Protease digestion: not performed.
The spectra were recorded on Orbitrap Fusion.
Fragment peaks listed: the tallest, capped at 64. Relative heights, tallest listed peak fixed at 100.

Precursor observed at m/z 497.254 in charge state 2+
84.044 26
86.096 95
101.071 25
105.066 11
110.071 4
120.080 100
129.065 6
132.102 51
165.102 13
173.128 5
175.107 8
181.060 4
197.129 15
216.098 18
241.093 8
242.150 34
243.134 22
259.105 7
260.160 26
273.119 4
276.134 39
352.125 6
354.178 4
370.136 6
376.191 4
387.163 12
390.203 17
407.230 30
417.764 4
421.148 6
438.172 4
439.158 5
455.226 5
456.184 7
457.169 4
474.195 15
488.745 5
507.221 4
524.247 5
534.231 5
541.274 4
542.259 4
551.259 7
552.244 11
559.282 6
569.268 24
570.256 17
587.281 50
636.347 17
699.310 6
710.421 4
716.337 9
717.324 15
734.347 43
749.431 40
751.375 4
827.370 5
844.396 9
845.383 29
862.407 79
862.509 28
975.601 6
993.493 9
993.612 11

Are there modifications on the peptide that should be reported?
None to report.

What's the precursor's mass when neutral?
992.493 Da, found by subtracting 1.00728 from the m/z and multiplying the difference by 2.

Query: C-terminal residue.
Leucine or isoleucine, symbol L/I.

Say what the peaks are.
{"132.102": "y1 +I", "260.160": "y2 +Q", "407.230": "y3 +F", "216.098": "b2 +SQ", "273.119": "b3 +G", "387.163": "b4 +N", "474.195": "b5 +S", "587.281": "b6 +I", "734.347": "b7 +F", "862.407": "b8 +Q", "242.150": "y2-H2O", "243.134": "y2-NH3", "390.203": "y3-NH3", "370.136": "b4-NH3", "456.184": "b5-H2O", "457.169": "b5-NH3", "569.268": "b6-H2O", "570.256": "b6-NH3", "716.337": "b7-H2O", "717.324": "b7-NH3", "844.396": "b8-H2O", "845.383": "b8-NH3", "559.282": "a6", "488.745": "precursor-NH3++", "241.093": "internal-GNS-H2O", "259.105": "internal-GNS", "276.134": "internal-FQ", "84.044": "imm(Q-NH3)", "86.096": "imm(L/I)", "101.071": "imm(Q)", "120.080": "imm(F)"}

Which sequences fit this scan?
1. SQGNSIFQI | high
2. QSGNSIFQI | very low
The peaks leave doubt about the order of one residue pair.

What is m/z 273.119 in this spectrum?
The ion at m/z 273.119 is b3, corresponding to the first 3 residues (SQG), charge 1+.

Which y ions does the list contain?
y1, y2 and y3.

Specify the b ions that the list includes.
b2, b3, b4, b5, b6, b7 and b8.

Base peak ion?
m/z: 120.080 | Ion: imm(F) | Description: the immonium ion of phenylalanine